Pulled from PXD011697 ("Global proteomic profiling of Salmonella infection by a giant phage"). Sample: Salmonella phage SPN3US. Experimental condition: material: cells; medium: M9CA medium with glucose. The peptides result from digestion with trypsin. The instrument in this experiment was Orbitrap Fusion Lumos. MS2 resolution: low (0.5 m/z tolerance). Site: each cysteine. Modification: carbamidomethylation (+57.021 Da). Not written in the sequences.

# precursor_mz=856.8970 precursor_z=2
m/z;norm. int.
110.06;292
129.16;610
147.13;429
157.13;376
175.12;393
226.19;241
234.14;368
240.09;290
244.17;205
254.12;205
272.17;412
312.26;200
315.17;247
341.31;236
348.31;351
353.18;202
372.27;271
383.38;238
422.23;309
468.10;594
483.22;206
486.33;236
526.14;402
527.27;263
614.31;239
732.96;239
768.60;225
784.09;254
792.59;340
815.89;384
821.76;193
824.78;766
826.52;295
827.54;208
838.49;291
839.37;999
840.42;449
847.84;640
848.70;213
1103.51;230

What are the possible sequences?
* LASVDQFRDAM[Oxidation]DNSK: confident, 99%

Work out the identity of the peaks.
129.16 y1-18; 147.13 y1; 157.13 a2; 234.14 y2; 244.17 a3; 254.12 b3-18; 272.17 b3; 348.31 y3; 353.18 b4-18; 486.33 b5; 614.31 b6; 784.09 b14(2+); 847.84 precursor-18(2+); 1103.51 b10

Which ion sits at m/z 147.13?
The ion y1 accounts for m/z 147.13: the last residue (K), charge 1+.